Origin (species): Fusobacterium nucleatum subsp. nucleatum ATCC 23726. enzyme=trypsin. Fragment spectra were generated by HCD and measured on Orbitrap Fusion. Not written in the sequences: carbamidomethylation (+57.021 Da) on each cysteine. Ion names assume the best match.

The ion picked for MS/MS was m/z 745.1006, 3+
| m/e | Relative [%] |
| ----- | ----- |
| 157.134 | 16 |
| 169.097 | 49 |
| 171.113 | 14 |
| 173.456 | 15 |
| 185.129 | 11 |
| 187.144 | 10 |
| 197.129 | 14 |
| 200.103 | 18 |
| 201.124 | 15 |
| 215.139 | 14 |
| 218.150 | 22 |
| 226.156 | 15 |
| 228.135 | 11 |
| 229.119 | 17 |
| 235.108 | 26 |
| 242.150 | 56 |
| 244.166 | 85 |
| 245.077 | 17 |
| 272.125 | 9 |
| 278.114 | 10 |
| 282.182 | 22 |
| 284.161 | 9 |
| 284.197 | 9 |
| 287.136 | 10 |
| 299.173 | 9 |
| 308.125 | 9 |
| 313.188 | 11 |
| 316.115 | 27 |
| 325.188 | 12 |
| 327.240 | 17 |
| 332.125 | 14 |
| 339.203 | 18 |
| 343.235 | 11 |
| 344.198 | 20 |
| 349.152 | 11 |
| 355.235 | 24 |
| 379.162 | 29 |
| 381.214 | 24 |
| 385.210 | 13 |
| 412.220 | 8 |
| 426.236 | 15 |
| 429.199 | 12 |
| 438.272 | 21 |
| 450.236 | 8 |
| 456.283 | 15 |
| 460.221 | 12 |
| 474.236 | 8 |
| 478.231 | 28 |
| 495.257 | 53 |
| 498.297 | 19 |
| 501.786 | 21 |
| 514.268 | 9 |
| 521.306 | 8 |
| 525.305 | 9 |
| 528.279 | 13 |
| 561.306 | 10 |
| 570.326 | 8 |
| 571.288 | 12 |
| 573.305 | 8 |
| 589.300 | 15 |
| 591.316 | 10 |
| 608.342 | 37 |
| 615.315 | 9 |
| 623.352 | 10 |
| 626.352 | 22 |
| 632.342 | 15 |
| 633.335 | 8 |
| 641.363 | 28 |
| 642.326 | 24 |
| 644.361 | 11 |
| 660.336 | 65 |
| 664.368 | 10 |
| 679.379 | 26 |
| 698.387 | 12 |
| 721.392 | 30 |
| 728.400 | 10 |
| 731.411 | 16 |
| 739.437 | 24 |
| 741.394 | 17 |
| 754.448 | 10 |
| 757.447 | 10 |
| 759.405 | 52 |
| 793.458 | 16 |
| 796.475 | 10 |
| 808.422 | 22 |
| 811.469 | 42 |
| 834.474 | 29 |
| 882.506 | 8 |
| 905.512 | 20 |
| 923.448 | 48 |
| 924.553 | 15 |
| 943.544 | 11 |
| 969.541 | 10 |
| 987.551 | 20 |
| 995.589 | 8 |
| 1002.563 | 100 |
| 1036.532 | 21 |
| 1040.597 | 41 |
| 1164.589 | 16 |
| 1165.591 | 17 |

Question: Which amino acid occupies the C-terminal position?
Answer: It is lysine (K).

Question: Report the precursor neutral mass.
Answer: 2232.280 Da; that is (m/z − 1.00728) times 3.

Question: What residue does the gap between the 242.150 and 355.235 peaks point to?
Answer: The residue mass of leucine or isoleucine (L/I) is 113.084, which matches the gap of 113.085.

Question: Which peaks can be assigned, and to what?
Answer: y2 +PK at 244.166 | y3 +V at 343.235 | y6 +SYA at 664.368 | y7 +G at 721.392 | y8 +L at 834.474 | y9 +A at 905.512 | y10 +P at 1002.563 | y10^2 at 501.786 | b3 +AGI at 242.150 | b4 +I at 355.235 | b5 +T at 456.283 | b7 +ST at 644.361 | b8 +I at 757.447 | y2-H2O at 226.156 | b5-H2O at 438.272 | b6-H2O at 525.305 | b7-H2O at 626.352 | b10-H2O at 987.551 | a4 at 327.240 | internal IPA at 282.182 | internal GSY at 308.125 | internal PALG at 339.203 | internal GSYA at 379.162 | internal PALGS at 426.236 | internal PALGSY at 589.300

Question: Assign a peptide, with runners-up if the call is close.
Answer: AGIITSTIFTLIPALGSYAVPK
Confidence: 0.99
Further peaks fit a co-eluting peptide: IGIASQALGIAAGALDEAINYAK, charge 3, m/z 744.07; its peaks: b2 at 171.113 | y2 at 218.150 | b3 at 284.197 | y3 at 381.214 | y4 at 495.257 | b6 at 570.326 | y5 at 608.342 | b7 at 641.363 | y6 at 679.379 | b8 at 754.448 | y7 at 808.422 | b9 at 811.469 | y8 at 923.448 | b10 at 924.553 | b11 at 995.589 | y9 at 1036.532 | y11 at 1164.589